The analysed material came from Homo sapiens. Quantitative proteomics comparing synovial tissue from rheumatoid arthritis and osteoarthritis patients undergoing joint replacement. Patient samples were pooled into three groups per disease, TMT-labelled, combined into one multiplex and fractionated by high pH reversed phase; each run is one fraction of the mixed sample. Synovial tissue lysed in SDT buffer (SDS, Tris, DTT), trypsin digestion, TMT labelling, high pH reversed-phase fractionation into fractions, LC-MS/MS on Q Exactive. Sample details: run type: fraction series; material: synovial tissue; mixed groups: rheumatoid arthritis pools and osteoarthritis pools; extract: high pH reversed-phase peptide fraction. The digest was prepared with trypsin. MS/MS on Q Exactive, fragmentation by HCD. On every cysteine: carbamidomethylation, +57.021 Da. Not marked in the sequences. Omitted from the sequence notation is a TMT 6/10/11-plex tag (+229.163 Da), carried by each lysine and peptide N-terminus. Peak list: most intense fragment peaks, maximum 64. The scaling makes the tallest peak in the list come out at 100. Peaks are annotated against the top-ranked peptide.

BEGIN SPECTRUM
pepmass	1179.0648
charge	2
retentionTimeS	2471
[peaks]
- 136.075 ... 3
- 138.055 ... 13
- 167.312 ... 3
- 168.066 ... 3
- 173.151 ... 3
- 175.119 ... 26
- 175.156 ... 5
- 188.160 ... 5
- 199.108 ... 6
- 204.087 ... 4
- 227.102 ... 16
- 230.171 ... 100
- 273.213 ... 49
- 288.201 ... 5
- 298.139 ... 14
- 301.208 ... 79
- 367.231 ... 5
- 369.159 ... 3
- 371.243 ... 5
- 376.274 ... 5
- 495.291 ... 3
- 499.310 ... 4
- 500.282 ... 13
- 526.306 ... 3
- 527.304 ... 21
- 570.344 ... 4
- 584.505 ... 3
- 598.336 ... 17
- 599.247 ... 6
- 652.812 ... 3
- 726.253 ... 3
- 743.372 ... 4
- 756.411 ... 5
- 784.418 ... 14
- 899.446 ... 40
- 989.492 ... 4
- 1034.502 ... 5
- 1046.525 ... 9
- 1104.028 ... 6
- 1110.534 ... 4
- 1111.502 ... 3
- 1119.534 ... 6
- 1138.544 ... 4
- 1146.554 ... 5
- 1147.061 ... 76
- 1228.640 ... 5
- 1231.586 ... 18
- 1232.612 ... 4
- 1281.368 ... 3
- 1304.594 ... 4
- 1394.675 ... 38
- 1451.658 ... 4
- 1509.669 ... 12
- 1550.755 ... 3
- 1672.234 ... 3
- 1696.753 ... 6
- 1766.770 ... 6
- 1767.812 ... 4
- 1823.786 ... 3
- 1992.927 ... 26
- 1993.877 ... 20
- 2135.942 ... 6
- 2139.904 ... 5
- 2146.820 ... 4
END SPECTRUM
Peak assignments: 136.075 (imm Y) | 175.119 (y1) | 230.171 (intact tag) | 273.213 (a1) | 288.201 (y2) | 298.139 (internal-PEA) | 301.208 (b1) | 371.243 (y3-CH4SO) | 499.310 (a3) | 500.282 (y4-CH4SO) | 527.304 (b3) | 570.344 (a4) | 598.336 (b4) | 599.247 (internal-PEAWD) | 743.372 (y6-CH4SO) | 784.418 (b5) | 899.446 (b6) | 1046.525 (y9-CH4SO) | 1110.534 (y9) | 1119.534 (b8) | 1147.061 (parent-CH4SO++) | 1304.594 (b10) | 1394.675 (y12-CH4SO) | 1451.658 (b11) | 1550.755 (b12)
Candidate sequences: {"APEAWDYGQGFVNEEM(ox)IR": "99%"}
PTMs: oxidation on M16
Calculated monoisotopic mass: 2356.0997 Da
Error: +6.5 ppm
Intensity explained: 69%
Bond coverage: 12 of 17
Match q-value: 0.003
Protein: NADH-cytochrome b5 reductase 3 (CYB5R3, P00387)
Residues: 242-259
Protein's organism: Homo sapiens
Precursor neutral mass: 2356.115 Da